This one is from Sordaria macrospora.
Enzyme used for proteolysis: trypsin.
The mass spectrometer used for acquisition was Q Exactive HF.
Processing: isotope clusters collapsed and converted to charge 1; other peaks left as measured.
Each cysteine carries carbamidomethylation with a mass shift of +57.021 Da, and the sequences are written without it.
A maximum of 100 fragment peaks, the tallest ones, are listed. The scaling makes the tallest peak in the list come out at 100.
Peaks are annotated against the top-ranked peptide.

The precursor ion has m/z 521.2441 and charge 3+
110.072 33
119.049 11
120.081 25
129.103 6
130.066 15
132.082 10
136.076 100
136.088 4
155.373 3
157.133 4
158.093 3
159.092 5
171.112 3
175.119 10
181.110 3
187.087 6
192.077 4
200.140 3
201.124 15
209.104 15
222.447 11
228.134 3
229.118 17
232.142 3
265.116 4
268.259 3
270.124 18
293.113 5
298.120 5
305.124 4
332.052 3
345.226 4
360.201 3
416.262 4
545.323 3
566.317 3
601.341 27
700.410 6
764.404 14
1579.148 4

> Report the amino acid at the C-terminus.
It is arginine (R).

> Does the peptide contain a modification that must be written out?
Yes, modified as follows: cyclisation to pyroglutamate on the N-terminus.

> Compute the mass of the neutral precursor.
1560.710 Da, i.e. (m/z − 1.00728) × 3.

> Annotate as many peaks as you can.
175.119 -> y1, 232.142 -> y2, 345.226 -> y3, 416.262 -> y4, 601.341 -> y6, 764.404 -> y7, 298.120 -> b2, 158.093 -> y1-NH3, 270.124 -> a2, 171.112 -> int. LG, 181.110 -> int. AH-CO, 209.104 -> int. AH, 293.113 -> int. YE, 110.072 -> immonium H, 136.076 -> immonium Y, 159.092 -> immonium W

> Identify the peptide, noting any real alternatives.
[Gln->pyro-Glu]-QWYEAHYGQALGR (confidence 99%)

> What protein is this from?
40S ribosomal protein S8 (SMACR_06264, A0A8S8ZEW7), residues 111 to 123.

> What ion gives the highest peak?
The peak at m/z 136.076 is assigned to immonium Y, which represents the immonium ion of tyrosine.